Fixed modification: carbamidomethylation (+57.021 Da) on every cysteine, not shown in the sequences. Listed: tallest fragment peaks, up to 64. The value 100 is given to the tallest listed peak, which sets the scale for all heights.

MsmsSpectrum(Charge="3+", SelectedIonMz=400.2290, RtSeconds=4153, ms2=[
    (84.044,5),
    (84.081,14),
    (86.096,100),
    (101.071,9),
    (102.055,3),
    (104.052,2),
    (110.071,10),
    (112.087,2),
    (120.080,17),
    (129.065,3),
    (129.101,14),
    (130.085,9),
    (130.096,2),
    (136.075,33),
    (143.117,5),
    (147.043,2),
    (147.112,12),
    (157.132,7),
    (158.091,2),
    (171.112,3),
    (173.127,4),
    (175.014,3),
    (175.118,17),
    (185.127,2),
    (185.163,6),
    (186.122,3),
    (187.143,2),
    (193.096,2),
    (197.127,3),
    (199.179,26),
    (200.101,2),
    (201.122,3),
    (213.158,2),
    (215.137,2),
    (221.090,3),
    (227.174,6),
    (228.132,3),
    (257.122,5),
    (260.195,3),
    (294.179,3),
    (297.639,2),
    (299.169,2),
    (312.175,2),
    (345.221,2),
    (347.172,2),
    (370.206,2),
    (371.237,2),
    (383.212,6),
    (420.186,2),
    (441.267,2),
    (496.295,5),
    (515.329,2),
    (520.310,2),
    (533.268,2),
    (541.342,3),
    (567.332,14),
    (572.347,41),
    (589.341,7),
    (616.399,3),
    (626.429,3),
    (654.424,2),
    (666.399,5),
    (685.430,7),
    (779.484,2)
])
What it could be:
* YGAQLVALAHR (99%)
Mods: none | Elemental formula: C54H87N17O14 | Calculated mass: 1197.6618 Da | Intensity explained: 54% | Bond coverage: 8 of 10 | Source protein: DNA replication licensing factor MCM7 (MCM7, A0A671XX92) | Measured neutral mass: 1197.665 Da
Interpreted peaks: 175.118 y1+; 312.175 y2+; 383.212 y3+; 496.295 y4+; 567.332 y5+; 666.399 y6+; 779.484 y7+; 221.090 b2+; 420.186 b4+; 533.268 b5+; 158.091 y1-NH3+; 193.096 a2+; 129.065 internal GA; 143.117 internal VA-CO; 157.132 internal AL-CO; 171.112 internal VA; 185.127 internal AL; 185.163 internal LV-CO; 200.101 internal AQ; 213.158 internal LV; 257.122 internal GAQ; 370.206 internal GAQL; 84.044 imm. Q-NH3; 86.096 imm. L/I; 101.071 imm. Q; 110.071 imm. H; 112.087 imm. R-NH3; 136.075 imm. Y

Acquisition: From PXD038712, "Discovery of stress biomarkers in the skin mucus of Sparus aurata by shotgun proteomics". Biological source: Sparus aurata. Conditions of this sample: material: skin mucus; treatment: repeated net-handling. Digested with trypsin. Instrument: Q Exactive.